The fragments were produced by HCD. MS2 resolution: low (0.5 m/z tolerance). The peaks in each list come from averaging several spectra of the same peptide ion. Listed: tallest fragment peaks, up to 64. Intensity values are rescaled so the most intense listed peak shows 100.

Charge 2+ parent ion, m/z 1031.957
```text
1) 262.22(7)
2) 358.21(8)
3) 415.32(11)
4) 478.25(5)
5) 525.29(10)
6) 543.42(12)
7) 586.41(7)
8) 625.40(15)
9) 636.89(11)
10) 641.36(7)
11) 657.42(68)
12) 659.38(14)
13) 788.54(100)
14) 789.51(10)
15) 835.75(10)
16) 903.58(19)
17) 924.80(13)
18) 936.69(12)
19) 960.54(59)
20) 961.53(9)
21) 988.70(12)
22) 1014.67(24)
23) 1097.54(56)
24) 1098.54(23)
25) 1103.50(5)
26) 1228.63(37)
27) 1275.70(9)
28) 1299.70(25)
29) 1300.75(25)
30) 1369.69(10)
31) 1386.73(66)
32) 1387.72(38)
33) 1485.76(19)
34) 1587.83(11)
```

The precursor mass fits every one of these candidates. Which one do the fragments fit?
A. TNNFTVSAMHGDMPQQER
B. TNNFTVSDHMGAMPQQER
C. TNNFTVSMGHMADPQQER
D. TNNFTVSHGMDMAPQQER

A
Matches among the b and y ions: 13 for A, 7 for B, 5 for C and 5 for D.

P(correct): 0.99
What each peak is: 415.32 is y3-NH3 | 543.42 is y4-NH3 or b10-H2O²⁺ | 641.36 is y11-H2O²⁺ | 657.42 is y5 | 659.38 is b6-H2O | 788.54 is y6 | 789.51 is y6 M+1 | 903.58 is y7 | 924.80 is y16²⁺ | 960.54 is y8 | 961.53 is y8 M+1 | 1097.54 is y9 | 1098.54 is y9 M+1 | 1103.50 is b10 | 1228.63 is y10 | 1275.70 is b12 | 1299.70 is y11 | 1300.75 is y11 M+1 | 1369.69 is y12-NH3 | 1386.73 is y12 | 1387.72 is y12 M+1 | 1485.76 is y13